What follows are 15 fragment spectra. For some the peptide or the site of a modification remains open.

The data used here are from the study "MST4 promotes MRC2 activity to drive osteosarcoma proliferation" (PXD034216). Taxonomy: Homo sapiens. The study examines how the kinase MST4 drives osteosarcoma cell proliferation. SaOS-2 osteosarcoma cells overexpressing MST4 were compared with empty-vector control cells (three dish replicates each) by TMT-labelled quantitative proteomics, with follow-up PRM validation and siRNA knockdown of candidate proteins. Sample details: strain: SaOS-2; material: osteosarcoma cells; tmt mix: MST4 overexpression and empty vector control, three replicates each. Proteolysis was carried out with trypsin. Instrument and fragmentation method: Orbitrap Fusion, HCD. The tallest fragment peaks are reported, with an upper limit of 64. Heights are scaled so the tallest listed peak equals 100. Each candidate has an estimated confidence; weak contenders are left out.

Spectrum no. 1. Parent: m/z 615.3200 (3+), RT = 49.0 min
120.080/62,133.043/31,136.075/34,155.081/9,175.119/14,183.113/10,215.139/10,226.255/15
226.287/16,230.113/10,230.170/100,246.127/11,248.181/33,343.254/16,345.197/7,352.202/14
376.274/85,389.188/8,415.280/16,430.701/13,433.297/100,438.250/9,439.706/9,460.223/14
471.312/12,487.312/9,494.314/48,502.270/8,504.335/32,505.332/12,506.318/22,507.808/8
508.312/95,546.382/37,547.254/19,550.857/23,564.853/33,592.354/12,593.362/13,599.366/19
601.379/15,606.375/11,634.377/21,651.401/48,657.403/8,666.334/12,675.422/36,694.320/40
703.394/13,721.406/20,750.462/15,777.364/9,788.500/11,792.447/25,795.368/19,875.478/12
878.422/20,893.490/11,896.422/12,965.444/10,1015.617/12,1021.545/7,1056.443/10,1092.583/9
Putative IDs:
1. (+229.16)-N(+0.98)DSFTTC(+57.02)IELGK(+229.16) (almost certain)
Formula: C74[13C]8H132N16[15N]2O27S
Monoisotopic mass: 1842.9439 Da
Explained intensity: 41%
Bonds covered: 11 of 11
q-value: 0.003
Labelled peaks: {"120.080": "imm. F", "133.043": "imm. C(cam)", "230.170": "tag ion", "345.197": "b1", "376.274": "y1", "433.297": "y2", "460.223": "b2", "546.382": "y3", "547.254": "b3", "657.403": "y4-H2O", "675.422": "y4", "694.320": "b4", "777.364": "b5-H2O", "788.500": "y5", "795.368": "b5", "896.422": "b6", "1056.443": "b7"}

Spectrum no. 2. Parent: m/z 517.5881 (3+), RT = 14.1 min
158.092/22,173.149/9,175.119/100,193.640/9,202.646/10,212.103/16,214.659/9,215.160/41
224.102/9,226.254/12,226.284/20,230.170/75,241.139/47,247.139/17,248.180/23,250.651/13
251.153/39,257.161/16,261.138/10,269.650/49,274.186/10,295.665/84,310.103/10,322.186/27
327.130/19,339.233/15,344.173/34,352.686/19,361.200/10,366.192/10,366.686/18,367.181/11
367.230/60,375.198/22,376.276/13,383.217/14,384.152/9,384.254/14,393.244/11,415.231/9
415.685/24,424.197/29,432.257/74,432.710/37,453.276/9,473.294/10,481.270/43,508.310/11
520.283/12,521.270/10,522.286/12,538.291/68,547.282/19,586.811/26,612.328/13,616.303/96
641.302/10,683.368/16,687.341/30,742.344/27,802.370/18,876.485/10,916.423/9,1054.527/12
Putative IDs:
1. (+229.16)-HNGPNDAS(-18.01)DGTVR (highly likely)
Formula: C60[13C]4H100N21[15N]O23
Monoisotopic mass: 1549.7436 Da
Explained intensity: 63%
Bonds covered: 11 of 12
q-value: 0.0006
Labelled peaks: {"158.092": "y1-NH3", "175.119": "y1", "212.103": "int. PN", "230.170": "tag ion", "241.139": "b2 2+", "257.161": "y2-NH3", "261.138": "b3-NH3 2+", "269.650": "b3 2+", "274.186": "y2", "327.130": "int. PND", "339.233": "a1", "344.173": "y7 2+", "366.192": "b5-H2O 2+", "366.686": "b5-NH3 2+", "367.230": "b1", "375.198": "b5 2+", "384.152": "int. GPND", "415.231": "y4-NH3", "424.197": "b6-NH3 2+", "432.257": "y4", "432.710": "b6 2+", "453.276": "a2", "481.270": "b2", "520.283": "b3-H2O", "521.270": "b3-NH3", "538.291": "b3", "547.282": "y5", "616.303": "y6", "687.341": "y7", "802.370": "y8", "916.423": "y9"}

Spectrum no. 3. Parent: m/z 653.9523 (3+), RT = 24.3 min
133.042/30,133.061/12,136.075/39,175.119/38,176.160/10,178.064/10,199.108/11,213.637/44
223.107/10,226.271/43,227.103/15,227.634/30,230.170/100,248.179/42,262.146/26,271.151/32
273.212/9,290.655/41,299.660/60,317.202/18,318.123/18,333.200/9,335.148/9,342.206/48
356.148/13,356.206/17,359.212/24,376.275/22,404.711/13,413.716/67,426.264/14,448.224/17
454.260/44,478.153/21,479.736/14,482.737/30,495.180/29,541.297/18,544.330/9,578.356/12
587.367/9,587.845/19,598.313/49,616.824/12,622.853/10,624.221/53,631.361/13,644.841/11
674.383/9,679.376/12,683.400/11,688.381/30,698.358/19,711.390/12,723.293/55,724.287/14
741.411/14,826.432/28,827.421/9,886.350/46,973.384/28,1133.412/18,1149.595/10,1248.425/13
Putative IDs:
1. (+229.16)-SHSGIDC(+57.02)SYVEC(+57.02)C(+57.02)R isolated at M+1 (almost certain)
Formula: C75[13C]4H124N23[15N]O28S3
Monoisotopic mass: 1957.8284 Da
Explained intensity: 62%
Bonds covered: 13 of 13
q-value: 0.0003
Labelled peaks: {"133.042": "imm. C(cam)", "136.075": "imm. Y", "175.119": "y1", "227.634": "b2 2+", "230.170": "tag ion", "262.146": "b3-H2O 2+", "271.151": "b3 2+", "290.655": "b4-H2O 2+", "299.660": "b4 2+", "317.202": "b1", "318.123": "y2-NH3", "335.148": "y2", "356.206": "b5 2+", "404.711": "b6-H2O 2+", "413.716": "b6 2+", "426.264": "a2", "454.260": "b2", "478.153": "y3-NH3", "495.180": "y3", "541.297": "b3", "598.313": "b4", "624.221": "y4", "683.400": "a5", "711.390": "b5", "723.293": "y5", "826.432": "b6", "886.350": "y6", "973.384": "y7", "1133.412": "y8", "1248.425": "y9"}

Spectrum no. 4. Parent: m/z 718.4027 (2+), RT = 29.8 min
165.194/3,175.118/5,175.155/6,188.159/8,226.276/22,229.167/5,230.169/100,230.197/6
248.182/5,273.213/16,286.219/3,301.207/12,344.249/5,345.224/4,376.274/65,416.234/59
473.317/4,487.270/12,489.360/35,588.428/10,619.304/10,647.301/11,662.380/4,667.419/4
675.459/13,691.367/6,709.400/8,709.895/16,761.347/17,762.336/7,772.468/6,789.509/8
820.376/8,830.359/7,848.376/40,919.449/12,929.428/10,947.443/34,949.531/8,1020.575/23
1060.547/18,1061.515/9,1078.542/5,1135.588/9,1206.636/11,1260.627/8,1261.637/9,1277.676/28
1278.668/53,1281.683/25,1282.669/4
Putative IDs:
1. (+229.16)-AN(+0.98)AC(+57.02)NSVIK(+229.16) (almost certain)
Formula: C55[13C]8H108N14[15N]2O19S
Monoisotopic mass: 1434.7906 Da
Explained intensity: 67%
Bonds covered: 8 of 8
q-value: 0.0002
Labelled peaks: {"230.169": "tag ion", "273.213": "a1", "301.207": "b1", "376.274": "y1", "416.234": "b2", "487.270": "b3", "489.360": "y2", "588.428": "y3", "619.304": "a4", "647.301": "b4", "675.459": "y4", "709.400": "precursor-H2O 2+", "709.895": "precursor-NH3 2+", "761.347": "b5", "772.468": "y5-NH3", "789.509": "y5", "820.376": "a6", "830.359": "b6-H2O", "848.376": "b6", "919.449": "a7", "929.428": "b7-H2O", "947.443": "b7", "949.531": "y6", "1020.575": "y7", "1135.588": "y8"}

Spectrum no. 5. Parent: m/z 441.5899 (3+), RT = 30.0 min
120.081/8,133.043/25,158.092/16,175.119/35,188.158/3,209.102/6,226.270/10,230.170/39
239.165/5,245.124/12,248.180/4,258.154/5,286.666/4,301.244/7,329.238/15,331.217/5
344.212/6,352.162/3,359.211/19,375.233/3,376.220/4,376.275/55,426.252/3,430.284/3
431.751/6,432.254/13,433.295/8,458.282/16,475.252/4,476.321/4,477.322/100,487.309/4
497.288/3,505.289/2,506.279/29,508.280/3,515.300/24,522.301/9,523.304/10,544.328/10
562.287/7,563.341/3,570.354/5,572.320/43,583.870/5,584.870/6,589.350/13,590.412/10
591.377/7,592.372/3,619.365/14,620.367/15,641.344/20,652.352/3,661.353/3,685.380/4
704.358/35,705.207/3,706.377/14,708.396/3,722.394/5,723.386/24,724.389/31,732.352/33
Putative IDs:
1. (+229.16)-VEGGC(+57.02)LTK(+229.16) isolated at M+1 (about even)
2. (+229.16)-VEGGC(+57.02)ITK(+229.16) isolated at M+1 (about even)
Labelled peaks (top candidate): {"133.043": "imm. C(cam)", "230.170": "tag ion", "239.165": "y2 2+", "301.244": "a1", "329.238": "b1", "376.275": "y1", "430.284": "a2", "458.282": "b2", "477.322": "y2", "487.309": "a3", "497.288": "b3-H2O", "515.300": "b3", "544.328": "a4", "572.320": "b4", "590.412": "y3", "704.358": "a5", "732.352": "b5"}

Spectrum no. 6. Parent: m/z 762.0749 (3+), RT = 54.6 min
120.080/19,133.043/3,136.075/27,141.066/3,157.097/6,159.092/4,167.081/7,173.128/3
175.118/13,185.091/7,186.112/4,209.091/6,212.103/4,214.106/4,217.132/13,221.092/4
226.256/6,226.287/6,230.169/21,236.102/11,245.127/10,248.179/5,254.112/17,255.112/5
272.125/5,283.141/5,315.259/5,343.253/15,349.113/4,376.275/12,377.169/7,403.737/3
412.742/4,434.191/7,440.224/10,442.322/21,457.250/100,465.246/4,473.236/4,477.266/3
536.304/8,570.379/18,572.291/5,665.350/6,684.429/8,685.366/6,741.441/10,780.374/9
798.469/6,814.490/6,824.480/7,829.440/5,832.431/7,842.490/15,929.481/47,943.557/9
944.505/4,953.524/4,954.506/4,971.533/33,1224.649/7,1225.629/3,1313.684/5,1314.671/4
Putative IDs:
1. (+229.16)-LVQNGTEPSSLPFLDPNAR (almost certain)
Formula: C98[13C]4H163N26[15N]O32
Monoisotopic mass: 2283.2062 Da
Explained intensity: 70%
Bonds covered: 12 of 18
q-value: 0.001
Labelled peaks: {"120.080": "imm. F", "157.097": "int. PS-CO", "167.081": "int. PS-H2O", "175.118": "y1", "185.091": "int. PS", "212.103": "int. PN", "217.132": "int. PF-CO", "230.169": "tag ion", "245.127": "int. PF", "254.112": "int. PSS-H2O", "272.125": "int. PSS", "283.141": "int. PNA", "315.259": "a1", "343.253": "b1", "440.224": "y4-NH3", "442.322": "b2", "457.250": "y4", "465.246": "y8 2+", "473.236": "int. PFLD", "570.379": "b3", "684.429": "b4", "685.366": "y6", "741.441": "b5", "824.480": "b6-H2O", "832.431": "y7", "842.490": "b6", "929.481": "y8", "953.524": "b7-H2O", "954.506": "b7-NH3", "971.533": "b7", "1224.649": "b10-H2O", "1225.629": "b10-NH3", "1313.684": "y12"}

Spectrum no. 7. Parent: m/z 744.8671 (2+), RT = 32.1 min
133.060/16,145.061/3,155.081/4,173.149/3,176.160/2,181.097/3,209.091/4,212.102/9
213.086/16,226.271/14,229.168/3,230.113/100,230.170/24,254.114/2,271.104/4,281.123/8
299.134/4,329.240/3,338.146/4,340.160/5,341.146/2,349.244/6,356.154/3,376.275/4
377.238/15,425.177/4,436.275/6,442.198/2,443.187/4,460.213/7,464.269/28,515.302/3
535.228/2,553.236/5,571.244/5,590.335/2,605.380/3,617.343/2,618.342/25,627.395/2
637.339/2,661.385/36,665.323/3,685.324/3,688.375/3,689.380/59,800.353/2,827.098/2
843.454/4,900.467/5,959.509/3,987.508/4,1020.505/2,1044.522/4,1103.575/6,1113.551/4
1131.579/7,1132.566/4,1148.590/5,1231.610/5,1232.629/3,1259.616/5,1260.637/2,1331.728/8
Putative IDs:
1. (+229.16)-FSPGAPGGSGSQPN (almost certain)
Formula: C61[13C]4H98N17[15N]O22
Monoisotopic mass: 1487.7208 Da
Explained intensity: 74%
Bonds covered: 10 of 13
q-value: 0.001
Cleavage: one end was not made by the enzyme
Labelled peaks: {"133.060": "y1", "145.061": "int. GS", "155.081": "int. PG", "212.102": "y2-H2O", "213.086": "y2-NH3", "230.113": "y2", "230.170": "tag ion", "299.134": "int. PGGS", "340.160": "y3-H2O", "341.146": "y3-NH3", "349.244": "a1", "356.154": "int. PGGSG", "377.238": "b1", "436.275": "a2", "443.187": "int. PGGSGS", "464.269": "b2", "571.244": "y6-H2O", "618.342": "b4", "661.385": "a5", "689.380": "b5", "800.353": "y9", "843.454": "b7", "900.467": "b8", "959.509": "a9", "987.508": "b9", "1044.522": "b10", "1113.551": "b11-H2O", "1259.616": "b12"}

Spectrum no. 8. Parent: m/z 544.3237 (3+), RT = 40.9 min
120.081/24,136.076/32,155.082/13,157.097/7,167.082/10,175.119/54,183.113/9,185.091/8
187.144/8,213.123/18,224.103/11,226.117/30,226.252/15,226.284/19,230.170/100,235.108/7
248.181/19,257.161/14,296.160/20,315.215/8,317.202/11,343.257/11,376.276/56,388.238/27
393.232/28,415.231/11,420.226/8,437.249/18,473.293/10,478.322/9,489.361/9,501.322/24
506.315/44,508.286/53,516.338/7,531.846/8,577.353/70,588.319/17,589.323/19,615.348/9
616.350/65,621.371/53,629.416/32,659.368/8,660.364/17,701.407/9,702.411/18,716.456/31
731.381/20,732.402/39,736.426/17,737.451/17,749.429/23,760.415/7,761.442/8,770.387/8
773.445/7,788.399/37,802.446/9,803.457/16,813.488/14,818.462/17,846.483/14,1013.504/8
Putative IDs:
1. (+229.16)-YLAPSGPSGT(-18.01)LK(+229.16) (more likely than not)
2. (+229.16)-YLAPSGPS(-18.01)GTLK(+229.16) (less likely)
Labelled peaks (top candidate): {"136.076": "imm. Y", "230.170": "tag ion", "315.215": "y4 2+", "376.276": "y1", "393.232": "b1", "478.322": "a2", "489.361": "y2", "506.315": "b2", "577.353": "b3", "629.416": "y4", "716.456": "y5", "761.442": "b5", "813.488": "y6", "818.462": "b6"}

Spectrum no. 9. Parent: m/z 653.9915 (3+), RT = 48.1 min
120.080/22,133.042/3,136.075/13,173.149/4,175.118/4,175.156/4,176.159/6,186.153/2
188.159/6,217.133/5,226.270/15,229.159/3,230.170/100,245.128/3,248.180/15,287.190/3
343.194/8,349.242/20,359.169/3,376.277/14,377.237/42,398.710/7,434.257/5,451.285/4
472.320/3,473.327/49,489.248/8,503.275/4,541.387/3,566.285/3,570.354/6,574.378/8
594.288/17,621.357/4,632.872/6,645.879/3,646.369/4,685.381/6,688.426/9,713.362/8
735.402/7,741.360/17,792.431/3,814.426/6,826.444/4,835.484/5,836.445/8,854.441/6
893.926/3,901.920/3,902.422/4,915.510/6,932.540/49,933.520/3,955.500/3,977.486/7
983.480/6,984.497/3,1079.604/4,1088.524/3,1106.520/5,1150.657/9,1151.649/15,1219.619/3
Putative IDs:
1. (+229.16)-GFC(+57.02)FLEYEDH(+57.02)K(+229.16) (more likely than not)
Labelled peaks: {"120.080": "imm. F", "133.042": "imm. C(cam)", "136.075": "imm. Y", "230.170": "tag ion", "287.190": "b1", "343.194": "y3 2+", "376.277": "y1", "398.710": "y4-H2O 2+", "434.257": "b2", "489.248": "y5 2+", "566.285": "a3", "570.354": "y2", "594.288": "b3", "685.381": "y3", "713.362": "a4", "741.360": "b4", "814.426": "y4", "826.444": "a5", "854.441": "b5", "977.486": "y5", "983.480": "b6", "1088.524": "y6-H2O", "1106.520": "y6", "1219.619": "y7"}

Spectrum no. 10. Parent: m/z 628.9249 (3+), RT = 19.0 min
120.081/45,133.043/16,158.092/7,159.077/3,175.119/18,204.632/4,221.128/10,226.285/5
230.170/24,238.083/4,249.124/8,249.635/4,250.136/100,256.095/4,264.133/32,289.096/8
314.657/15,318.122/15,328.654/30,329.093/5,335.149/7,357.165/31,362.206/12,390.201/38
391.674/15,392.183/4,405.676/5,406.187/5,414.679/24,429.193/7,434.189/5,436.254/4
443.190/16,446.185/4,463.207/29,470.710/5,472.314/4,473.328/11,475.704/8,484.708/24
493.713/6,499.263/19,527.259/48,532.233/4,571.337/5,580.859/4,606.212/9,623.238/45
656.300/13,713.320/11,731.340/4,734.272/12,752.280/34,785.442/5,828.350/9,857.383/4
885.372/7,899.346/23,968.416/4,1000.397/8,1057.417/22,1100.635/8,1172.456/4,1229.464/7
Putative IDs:
1. (+229.16)-C(+57.02)HEGN(+0.98)GTFEC(+57.02)GAC(+57.02)R (almost certain)
Formula: C71[13C]4H114N23[15N]O27S3
Monoisotopic mass: 1883.7552 Da
Explained intensity: 74%
Bonds covered: 13 of 13
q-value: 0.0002
Labelled peaks: {"120.081": "imm. F", "133.043": "imm. C(cam)", "158.092": "y1-NH3", "159.077": "int. GT", "175.119": "y1", "221.128": "int. TF-CO", "230.170": "tag ion", "249.124": "int. TF", "264.133": "b2 2+", "289.096": "int. C(+57.02)GA", "318.122": "y2-NH3", "328.654": "b3 2+", "335.149": "y2", "357.165": "b4 2+", "362.206": "a1", "390.201": "b1", "405.676": "b5-H2O 2+", "406.187": "y3", "414.679": "b5 2+", "443.190": "b6 2+", "446.185": "y4-NH3", "463.207": "y4", "484.708": "b7-H2O 2+", "493.713": "b7 2+", "499.263": "a2", "527.259": "b2", "606.212": "y5-NH3", "623.238": "y5", "656.300": "b3", "713.320": "b4", "734.272": "y6-H2O", "752.280": "y6", "828.350": "b5", "885.372": "b6", "899.346": "y7", "968.416": "b7-H2O", "1000.397": "y8", "1057.417": "y9", "1229.464": "y11"}

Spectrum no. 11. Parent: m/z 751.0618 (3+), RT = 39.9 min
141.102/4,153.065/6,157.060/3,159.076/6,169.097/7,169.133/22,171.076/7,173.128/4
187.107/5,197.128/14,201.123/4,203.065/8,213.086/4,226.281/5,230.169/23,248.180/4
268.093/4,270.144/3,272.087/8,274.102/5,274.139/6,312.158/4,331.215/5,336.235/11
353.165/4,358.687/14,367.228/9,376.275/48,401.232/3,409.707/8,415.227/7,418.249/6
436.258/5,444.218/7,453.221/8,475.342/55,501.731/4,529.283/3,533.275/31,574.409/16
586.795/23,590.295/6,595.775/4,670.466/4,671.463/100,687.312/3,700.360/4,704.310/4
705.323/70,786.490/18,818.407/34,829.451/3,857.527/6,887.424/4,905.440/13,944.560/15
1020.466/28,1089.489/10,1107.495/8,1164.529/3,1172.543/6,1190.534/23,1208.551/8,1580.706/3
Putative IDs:
1. (+229.16)-TSN(+0.98)GDLSDSTVSADPVVK(+229.16) (almost certain)
Formula: C89[13C]8H161N21[15N]2O37
Monoisotopic mass: 2250.1633 Da
Explained intensity: 78%
Bonds covered: 17 of 17
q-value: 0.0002
Labelled peaks: {"159.076": "int. SA", "169.097": "int. VS-H2O", "169.133": "int. PV-CO", "173.128": "int. LS-CO", "187.107": "int. VS", "197.128": "int. PV", "201.123": "int. LS", "203.065": "int. SN(+0.98)", "213.086": "int. DP", "230.169": "tag ion", "274.102": "int. SAD", "331.215": "b1", "336.235": "y4 2+", "376.275": "y1", "418.249": "b2", "475.342": "y2", "533.275": "b3", "574.409": "y3", "590.295": "b4", "671.463": "y4", "687.312": "b5-H2O", "705.323": "b5", "786.490": "y5", "818.407": "b6", "857.527": "y6", "887.424": "b7-H2O", "905.440": "b7", "944.560": "y7", "1020.466": "b8", "1089.489": "b9-H2O", "1107.495": "b9", "1190.534": "b10-H2O", "1208.551": "b10", "1580.706": "b14"}

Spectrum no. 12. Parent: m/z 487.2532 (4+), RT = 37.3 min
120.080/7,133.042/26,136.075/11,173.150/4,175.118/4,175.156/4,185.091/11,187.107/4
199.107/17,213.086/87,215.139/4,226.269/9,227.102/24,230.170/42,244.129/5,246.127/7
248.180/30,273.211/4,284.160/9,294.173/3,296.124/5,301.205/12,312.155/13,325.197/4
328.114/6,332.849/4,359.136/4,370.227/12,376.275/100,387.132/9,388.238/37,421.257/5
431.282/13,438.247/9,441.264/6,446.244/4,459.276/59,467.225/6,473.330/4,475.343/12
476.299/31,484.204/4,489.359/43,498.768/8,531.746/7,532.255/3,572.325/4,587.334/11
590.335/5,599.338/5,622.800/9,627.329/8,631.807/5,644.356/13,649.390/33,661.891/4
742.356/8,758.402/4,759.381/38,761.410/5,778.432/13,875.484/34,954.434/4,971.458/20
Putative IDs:
1. (+229.16)-ASAQGDPDVPEC(+57.02)LK(+229.16) isolated at M+1 (highly likely)
Formula: C77[13C]8H139N19[15N]2O28S
Monoisotopic mass: 1944.0028 Da
Explained intensity: 75%
Bonds covered: 12 of 13
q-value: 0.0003
Labelled peaks: {"133.042": "imm. C(cam)", "185.091": "int. DP-CO", "199.107": "int. PE-CO", "213.086": "int. DP", "227.102": "int. PE", "230.170": "tag ion", "273.211": "a1", "301.205": "b1", "312.155": "int. PDV", "325.197": "y3 2+", "328.114": "int. DPD", "370.227": "b2-H2O", "376.275": "y1", "387.132": "int. PEC(+57.02)", "388.238": "b2", "431.282": "a3", "438.247": "y5 2+", "441.264": "b3-H2O", "459.276": "b3", "489.359": "y2", "587.334": "b4", "627.329": "b5-NH3", "644.356": "b5", "649.390": "y3", "742.356": "b6-NH3", "759.381": "b6", "761.410": "y4-NH3", "778.432": "y4", "875.484": "y5", "954.434": "b8-NH3", "971.458": "b8"}

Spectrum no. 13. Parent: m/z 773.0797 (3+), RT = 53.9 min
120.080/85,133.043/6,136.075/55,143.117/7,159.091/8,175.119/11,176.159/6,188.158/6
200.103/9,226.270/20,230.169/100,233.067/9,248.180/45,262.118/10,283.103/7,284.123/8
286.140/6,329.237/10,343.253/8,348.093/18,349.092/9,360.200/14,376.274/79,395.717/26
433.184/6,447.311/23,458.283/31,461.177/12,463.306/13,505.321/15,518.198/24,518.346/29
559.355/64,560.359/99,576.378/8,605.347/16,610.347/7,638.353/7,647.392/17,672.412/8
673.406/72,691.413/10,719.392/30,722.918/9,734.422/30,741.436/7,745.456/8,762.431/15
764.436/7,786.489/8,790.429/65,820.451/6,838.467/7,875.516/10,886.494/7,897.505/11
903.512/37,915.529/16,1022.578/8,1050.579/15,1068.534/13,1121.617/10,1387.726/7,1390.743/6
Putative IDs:
1. (+229.16)-K(+100.02)FNALFAQGNYSEAAK(+229.16) (highly likely)
Formula: C100[13C]8H163N23[15N]2O31
Monoisotopic mass: 2316.2156 Da
Explained intensity: 53%
Bonds covered: 12 of 15
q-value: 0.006
Labelled peaks: {"120.080": "imm. F", "136.075": "imm. Y", "200.103": "int. AQ", "230.169": "tag ion", "262.118": "int. FN", "360.200": "b3 2+", "376.274": "y1", "395.717": "b4 2+", "447.311": "y2", "458.283": "b1", "518.346": "y3", "605.347": "b2", "647.392": "y4", "719.392": "b3", "734.422": "y5", "762.431": "a4", "790.429": "b4", "875.516": "a5", "886.494": "b5-NH3", "903.512": "b5", "1022.578": "a6", "1050.579": "b6", "1121.617": "b7"}

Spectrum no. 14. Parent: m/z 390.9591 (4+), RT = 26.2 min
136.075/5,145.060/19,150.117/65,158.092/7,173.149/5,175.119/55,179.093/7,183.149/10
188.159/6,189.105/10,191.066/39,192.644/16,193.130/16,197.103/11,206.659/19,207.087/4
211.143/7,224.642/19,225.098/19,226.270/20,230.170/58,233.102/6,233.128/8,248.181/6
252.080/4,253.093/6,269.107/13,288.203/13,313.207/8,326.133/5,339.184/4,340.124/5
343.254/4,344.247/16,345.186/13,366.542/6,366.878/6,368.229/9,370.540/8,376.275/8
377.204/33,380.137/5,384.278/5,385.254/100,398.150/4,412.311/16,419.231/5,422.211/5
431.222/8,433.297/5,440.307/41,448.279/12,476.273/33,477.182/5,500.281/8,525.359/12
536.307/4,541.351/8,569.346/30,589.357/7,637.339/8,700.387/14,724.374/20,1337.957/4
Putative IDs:
1. (+229.16)-PIEMHSHDPLR (almost certain)
Formula: C65[13C]4H110N19[15N]O19S
Monoisotopic mass: 1559.8081 Da
Explained intensity: 46%
Bonds covered: 9 of 10
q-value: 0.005
Labelled peaks: {"158.092": "y1-NH3", "175.119": "y1", "193.130": "y3 2+", "230.170": "tag ion", "288.203": "y2", "340.124": "int. SHD", "368.229": "y3-NH3", "380.137": "int. EMH-H2O", "385.254": "y3", "398.150": "int. EMH", "412.311": "a2", "419.231": "b5 2+", "422.211": "y7-H2O 2+", "431.222": "y7 2+", "440.307": "b2", "477.182": "int. HSHD", "500.281": "y4", "541.351": "a3", "569.346": "b3", "637.339": "y5", "700.387": "b4", "724.374": "y6"}

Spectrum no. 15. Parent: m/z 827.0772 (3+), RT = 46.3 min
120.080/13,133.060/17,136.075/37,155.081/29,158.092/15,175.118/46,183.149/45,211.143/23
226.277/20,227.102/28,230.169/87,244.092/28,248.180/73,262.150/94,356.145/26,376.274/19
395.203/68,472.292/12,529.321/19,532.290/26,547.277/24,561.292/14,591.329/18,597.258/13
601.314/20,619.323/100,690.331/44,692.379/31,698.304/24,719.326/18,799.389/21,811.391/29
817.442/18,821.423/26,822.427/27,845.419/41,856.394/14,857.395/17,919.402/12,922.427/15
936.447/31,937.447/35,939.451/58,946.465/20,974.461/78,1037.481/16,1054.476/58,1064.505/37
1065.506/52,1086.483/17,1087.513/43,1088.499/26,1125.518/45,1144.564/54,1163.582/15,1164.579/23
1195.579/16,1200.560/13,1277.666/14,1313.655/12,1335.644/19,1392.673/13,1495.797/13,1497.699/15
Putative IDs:
1. (+229.16)-SNTSPEELGPLAN(+0.98)QLTSDYGR (almost certain)
Formula: C102[13C]4H168N27[15N]O40
Monoisotopic mass: 2478.2077 Da
Explained intensity: 46%
Bonds covered: 14 of 20
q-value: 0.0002
Labelled peaks: {"136.075": "imm. Y", "158.092": "y1-NH3", "175.118": "y1", "230.169": "tag ion", "356.145": "int. PEE", "395.203": "y3", "532.290": "b3", "591.329": "a4", "597.258": "y5", "601.314": "b4-H2O", "619.323": "b4", "698.304": "y6", "811.391": "y7", "845.419": "b6", "922.427": "y8-NH3", "939.451": "y8", "946.465": "a7", "974.461": "b7", "1054.476": "y9", "1125.518": "y10", "1144.564": "b9", "1335.644": "y12", "1392.673": "y13"}